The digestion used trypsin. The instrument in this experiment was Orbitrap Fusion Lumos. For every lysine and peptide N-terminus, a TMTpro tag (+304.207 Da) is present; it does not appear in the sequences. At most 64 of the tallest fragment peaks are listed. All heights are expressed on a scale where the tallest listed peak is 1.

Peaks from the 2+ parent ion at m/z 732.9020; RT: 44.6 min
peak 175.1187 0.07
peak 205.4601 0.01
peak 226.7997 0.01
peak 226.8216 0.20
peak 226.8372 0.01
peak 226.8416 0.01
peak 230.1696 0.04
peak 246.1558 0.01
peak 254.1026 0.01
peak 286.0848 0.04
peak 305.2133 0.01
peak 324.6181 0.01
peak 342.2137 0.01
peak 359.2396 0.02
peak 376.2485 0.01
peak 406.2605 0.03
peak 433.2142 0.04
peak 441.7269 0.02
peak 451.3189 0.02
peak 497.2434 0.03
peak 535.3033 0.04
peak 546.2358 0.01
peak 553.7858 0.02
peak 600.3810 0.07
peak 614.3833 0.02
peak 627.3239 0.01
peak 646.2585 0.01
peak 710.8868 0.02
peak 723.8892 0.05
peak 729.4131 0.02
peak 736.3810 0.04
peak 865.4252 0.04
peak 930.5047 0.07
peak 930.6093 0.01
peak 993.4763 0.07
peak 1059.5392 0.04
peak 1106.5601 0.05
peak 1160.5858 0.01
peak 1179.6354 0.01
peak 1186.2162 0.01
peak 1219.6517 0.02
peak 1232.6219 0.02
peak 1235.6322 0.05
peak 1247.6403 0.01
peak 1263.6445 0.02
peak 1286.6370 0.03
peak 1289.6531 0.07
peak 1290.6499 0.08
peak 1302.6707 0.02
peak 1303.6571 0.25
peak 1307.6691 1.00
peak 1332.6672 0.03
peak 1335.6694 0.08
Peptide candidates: {"TQ[Deamidated]SNEQLLAR": "99%"}
Formula: C55[13C]7H106N16[15N]2O22
Calculated monoisotopic mass: 1463.7905 Da
Cleavages seen: 8 of 9
Measured neutral mass: 1463.789 Da
Order not fixed by the main ion series: S3-N4
Annotation: y1 175.1187; y2 246.1558; intact tag 305.2133; y3-17 342.2137; y3 359.2396; b1 406.2605; b2 535.3033; y5 600.3810; parent-18^2+ 723.8892; b4 736.3810; b5 865.4252; y8 930.5047; b6 993.4763; y9 1059.5392; b7 1106.5601; b8 1219.6517